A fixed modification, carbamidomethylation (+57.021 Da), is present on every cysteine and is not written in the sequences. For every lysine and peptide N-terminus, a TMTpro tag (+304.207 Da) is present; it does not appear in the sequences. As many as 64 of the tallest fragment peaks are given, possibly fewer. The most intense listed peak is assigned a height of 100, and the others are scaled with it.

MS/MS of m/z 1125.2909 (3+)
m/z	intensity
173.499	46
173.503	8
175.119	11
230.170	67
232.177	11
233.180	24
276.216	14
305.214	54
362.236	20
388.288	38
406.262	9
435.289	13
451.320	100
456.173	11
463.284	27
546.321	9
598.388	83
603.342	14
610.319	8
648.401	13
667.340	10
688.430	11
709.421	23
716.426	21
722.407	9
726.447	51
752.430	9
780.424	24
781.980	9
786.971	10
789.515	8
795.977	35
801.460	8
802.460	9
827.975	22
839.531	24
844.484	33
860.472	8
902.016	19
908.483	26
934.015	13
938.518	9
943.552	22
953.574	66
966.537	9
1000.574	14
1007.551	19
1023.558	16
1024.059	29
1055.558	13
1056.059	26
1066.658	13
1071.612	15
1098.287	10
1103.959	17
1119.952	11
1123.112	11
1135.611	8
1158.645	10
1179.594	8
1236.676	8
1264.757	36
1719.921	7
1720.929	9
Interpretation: GTM(+15.99)GLQVGASKPDENPTINLQFK 99%
Elemental formula: C130[13C]21H248N32[15N]6O45S | Precursor mass error: -0.7 ppm | Explained intensity: 67% | Protein match: AP-3 complex subunit mu-2 (Ap3m2, P53678) | Residues: 356-378 | Observed mass: 3372.851 Da
Fragment matches:
305.214 → whole tag
362.236 → b1
435.289 → a2
451.320 → y1
456.173 → int PDEN
463.284 → b2
546.321 → b3-CH4SO
598.388 → y2
603.342 → b4-CH4SO
610.319 → b3
648.401 → int GASK
667.340 → b4
688.430 → int ASKP
709.421 → y3-NH3
716.426 → b5-CH4SO
726.447 → y3
752.430 → a5
780.424 → b5
827.975 → b11(2+)
839.531 → y4
844.484 → b6-CH4SO
860.472 → y12(2+)
908.483 → b6
934.015 → b13(2+)
943.552 → b7-CH4SO
953.574 → y5
1000.574 → b8-CH4SO
1007.551 → b7
1055.558 → b15(2+)
1056.059 → b15(2+) iso1
1066.658 → y6
1071.612 → b9-CH4SO
1103.959 → p-CH4SO(3+)
1135.611 → b9
1158.645 → b10-CH4SO
1264.757 → y8
1719.921 → y12
1720.929 → y12 iso1

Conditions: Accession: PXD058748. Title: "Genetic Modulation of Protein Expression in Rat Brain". The analysed material came from Rattus norvegicus. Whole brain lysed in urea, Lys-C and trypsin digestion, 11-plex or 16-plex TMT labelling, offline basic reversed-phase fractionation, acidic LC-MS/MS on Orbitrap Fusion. Peptides were produced with trypsin as the protease. The mass spectrometer used was Orbitrap Fusion, with HCD as the fragmentation method.